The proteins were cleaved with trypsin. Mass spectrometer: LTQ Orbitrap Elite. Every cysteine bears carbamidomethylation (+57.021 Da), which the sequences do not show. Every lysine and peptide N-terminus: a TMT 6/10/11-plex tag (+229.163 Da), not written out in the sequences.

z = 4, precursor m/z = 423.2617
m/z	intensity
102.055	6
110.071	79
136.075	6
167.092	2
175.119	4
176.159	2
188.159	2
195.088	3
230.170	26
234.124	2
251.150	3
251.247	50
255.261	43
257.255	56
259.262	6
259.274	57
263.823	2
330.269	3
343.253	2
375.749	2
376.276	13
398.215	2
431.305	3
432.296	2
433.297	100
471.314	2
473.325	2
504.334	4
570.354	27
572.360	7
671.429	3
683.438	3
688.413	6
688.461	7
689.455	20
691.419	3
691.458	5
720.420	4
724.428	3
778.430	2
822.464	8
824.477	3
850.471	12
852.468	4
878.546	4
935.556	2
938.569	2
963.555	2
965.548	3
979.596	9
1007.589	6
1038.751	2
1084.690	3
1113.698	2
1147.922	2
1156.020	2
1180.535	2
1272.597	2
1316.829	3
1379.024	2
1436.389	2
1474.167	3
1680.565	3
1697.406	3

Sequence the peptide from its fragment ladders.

Since the precursor at m/z 423.2617 has charge 4+, its neutral mass is 1689.018 Da.

From a start of water plus a proton (19.018), the y ions read from the C-terminal end:
y1 376.276: +357.258 = K(+229.16)
y2 433.297: +57.021 = G
y3 570.354: +137.057 = H
y4 683.438: +113.084 = L/I
Interval from the last y ion to the full peptide (MH+): 1006.59 = an unread stretch

b series, read from the N-terminus, beginning at a proton (1.007):
b ion 878.546: +877.539 = an unread stretch
b ion 1007.589: +129.043 = E

What the steps support is <877.539>ELHGK; they leave the rest open. L = Leu or Ile.

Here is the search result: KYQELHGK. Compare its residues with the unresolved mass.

- [+229.1629]-K[+229.1629]YQ: calculated 877.543, observed 877.539
Total: 1689.018 Da calculated, 1689.018 Da from the precursor.

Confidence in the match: high, 99%
Peaks accounted for: imm(E) at 102.055, imm(H) at 110.071, imm(Y) at 136.075, cleaved tag at 230.170, b2^2 at 375.749, y1 at 376.276, y2 at 433.297, y3 at 570.354, y4 at 683.438, b3 at 878.546, a4 at 979.596, b4 at 1007.589